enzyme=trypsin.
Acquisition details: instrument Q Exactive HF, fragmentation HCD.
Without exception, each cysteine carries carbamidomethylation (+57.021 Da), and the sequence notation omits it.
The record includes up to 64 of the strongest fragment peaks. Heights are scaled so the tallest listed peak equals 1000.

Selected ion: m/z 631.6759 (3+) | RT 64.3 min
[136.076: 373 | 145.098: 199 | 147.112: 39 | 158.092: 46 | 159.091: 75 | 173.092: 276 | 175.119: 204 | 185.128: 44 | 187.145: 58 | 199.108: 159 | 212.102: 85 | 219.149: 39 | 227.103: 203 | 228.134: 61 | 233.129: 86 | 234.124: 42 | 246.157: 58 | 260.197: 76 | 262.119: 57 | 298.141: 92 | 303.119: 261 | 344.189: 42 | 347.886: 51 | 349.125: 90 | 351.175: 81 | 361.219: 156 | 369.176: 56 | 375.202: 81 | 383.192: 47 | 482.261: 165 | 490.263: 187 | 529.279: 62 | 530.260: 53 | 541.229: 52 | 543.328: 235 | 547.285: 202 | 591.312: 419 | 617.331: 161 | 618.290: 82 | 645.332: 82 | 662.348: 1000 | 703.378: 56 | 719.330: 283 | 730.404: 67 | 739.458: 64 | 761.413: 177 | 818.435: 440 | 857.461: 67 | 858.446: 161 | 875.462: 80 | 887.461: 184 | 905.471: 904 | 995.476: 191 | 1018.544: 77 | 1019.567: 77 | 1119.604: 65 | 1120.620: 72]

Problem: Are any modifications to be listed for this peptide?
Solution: Nope.

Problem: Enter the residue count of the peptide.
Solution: The peptide has 18 residues.

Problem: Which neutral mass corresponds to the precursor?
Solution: Take the m/z, subtract 1.00728, multiply what remains by 3, and you get 1892.006 Da.

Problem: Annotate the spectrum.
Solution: {"y(1) +R": 175.119, "y(3) +VS": 361.219, "y(4) +E": 490.263, "y(5) +T": 591.312, "y(6) +A": 662.348, "y(7) +V": 761.413, "y(8) +G": 818.435, "y(9) +S": 905.471, "y(10) +L": 1018.544, "y(11) +T": 1119.604, "b(2) +TA": 173.092, "b(5) +LNF": 547.285, "b(8) +VQT": 875.462, "y(1)-NH3": 158.092, "y(3)-NH3": 344.189, "y(6)-NH3": 645.332, "y(9)-H2O": 887.461, "b(4)-NH3": 383.192, "b(5)-H2O": 529.279, "b(5)-NH3": 530.260, "b(8)-H2O": 857.461, "b(8)-NH3": 858.446, "a(2)": 145.098, "int. AL": 185.128, "int. LN": 228.134, "int. NF-CO": 234.124, "int. NF": 262.119, "int. LNF": 375.202}

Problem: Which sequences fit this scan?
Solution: TALNFVQTLSGVATEVSR
Match confidence: 0.99
Next best: none close

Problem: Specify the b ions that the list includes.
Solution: b2, b5 and b8.

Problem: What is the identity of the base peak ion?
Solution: The ion observed at m/z 662.348 is y(6). It represents the last 6 residues (ATEVSR), charge 1+.